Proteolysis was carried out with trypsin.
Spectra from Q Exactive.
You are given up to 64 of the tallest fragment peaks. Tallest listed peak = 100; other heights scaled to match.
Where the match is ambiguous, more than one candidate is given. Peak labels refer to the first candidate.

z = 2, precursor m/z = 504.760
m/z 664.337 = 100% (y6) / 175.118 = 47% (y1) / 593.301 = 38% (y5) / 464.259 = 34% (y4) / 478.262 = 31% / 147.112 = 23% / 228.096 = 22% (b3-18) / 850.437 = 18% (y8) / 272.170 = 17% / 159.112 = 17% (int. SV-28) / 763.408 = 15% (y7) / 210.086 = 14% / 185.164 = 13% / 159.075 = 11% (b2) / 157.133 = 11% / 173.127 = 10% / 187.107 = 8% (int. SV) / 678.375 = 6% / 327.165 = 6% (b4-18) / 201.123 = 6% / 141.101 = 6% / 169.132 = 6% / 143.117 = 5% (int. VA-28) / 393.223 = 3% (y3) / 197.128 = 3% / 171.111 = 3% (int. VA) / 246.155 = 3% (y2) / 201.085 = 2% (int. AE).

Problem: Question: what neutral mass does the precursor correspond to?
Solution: The m/z less the proton mass (1.00728), all multiplied by 2, is 1007.505 Da.

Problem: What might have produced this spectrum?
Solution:
1. ASSVAEAFAR (prob. 99%)

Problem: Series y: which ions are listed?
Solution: y1, y2, y3, y4, y5, y6, y7 and y8.

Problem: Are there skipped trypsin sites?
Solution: Missed sites: 0.

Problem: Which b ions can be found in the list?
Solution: b2.